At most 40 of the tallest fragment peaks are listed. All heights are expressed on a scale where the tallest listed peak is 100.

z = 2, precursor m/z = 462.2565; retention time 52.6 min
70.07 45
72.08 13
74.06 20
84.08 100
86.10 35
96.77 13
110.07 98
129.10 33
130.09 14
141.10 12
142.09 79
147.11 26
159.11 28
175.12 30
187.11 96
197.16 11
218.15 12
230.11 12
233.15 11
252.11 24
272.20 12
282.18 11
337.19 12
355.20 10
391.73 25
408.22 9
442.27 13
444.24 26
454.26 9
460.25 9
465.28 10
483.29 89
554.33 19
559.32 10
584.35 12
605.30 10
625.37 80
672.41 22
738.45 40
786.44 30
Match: HNLVVGER
Probability: 0.90
Error: -0.0 ppm
Bond coverage: 5 of 7
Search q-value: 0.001
Measured neutral mass: 922.498 Da
Specificity: one end was not made by the enzyme
Ion assignments: {"immonium H": 110.07, "immonium L/I": 86.10, "y1": 175.12, "y7": 786.44, "b2": 252.11, "y6": 672.41, "immonium V": 72.08, "y5": 559.32, "y4": 460.25}

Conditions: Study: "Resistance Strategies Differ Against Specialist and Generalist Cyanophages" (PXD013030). Sample conditions: organism: Synechococcus; treatment: cyanophage infection. The proteins were cleaved with trypsin. Fragmentation by HCD; spectra measured on Q Exactive.